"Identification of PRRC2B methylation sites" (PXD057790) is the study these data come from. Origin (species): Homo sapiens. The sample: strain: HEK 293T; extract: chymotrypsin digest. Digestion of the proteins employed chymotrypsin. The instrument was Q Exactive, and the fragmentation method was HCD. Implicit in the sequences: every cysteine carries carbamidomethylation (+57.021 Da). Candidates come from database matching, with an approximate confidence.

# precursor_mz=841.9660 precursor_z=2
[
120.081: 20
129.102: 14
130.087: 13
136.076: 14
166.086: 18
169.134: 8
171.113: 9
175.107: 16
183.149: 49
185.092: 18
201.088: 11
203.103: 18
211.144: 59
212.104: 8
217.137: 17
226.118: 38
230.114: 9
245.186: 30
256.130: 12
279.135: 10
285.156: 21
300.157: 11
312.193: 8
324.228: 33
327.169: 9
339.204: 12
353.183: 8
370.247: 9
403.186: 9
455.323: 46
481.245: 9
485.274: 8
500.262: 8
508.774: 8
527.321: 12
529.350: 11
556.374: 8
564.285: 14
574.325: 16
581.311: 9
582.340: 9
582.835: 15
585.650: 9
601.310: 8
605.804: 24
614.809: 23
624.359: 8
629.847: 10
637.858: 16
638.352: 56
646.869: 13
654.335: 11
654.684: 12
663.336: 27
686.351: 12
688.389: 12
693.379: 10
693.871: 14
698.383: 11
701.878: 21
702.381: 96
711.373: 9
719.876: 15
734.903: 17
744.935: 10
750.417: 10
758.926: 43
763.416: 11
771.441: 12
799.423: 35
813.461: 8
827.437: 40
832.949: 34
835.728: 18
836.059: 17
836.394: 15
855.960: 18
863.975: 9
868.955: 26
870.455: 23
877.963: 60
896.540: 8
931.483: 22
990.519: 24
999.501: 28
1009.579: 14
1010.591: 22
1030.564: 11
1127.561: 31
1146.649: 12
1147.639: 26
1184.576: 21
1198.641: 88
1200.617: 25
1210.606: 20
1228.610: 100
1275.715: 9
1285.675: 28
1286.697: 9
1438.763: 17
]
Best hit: LQRCGAIAEQTPILL [99%]
Modified residues: only the fixed ones
Molecular formula: C73H127N21O22S
Calculated mass: 1681.9185 Da
Precursor mass error: -0.6 ppm
Cleavages seen: 8 of 14
Species: Homo sapiens
Neutral mass: 1681.917 Da
Fragment assignments: y2 at 245.186, internal-TPI at 312.193, internal-PIL at 324.228, y4 at 455.323, b9^2+ at 500.262, y5 at 556.374, b10^2+ at 564.285, b11-H2O^2+ at 605.804, b11^2+ at 614.809, b12-H2O^2+ at 654.335, b12^2+ at 663.336, b13-NH3^2+ at 711.373, b13^2+ at 719.876, b7 at 799.423, y7 at 813.461, parent-H2O^2+ at 832.949, b8 at 870.455, b9 at 999.501, b10 at 1127.561, a11 at 1200.617, b11-H2O at 1210.606, b11 at 1228.610, y12 at 1285.675, b13 at 1438.763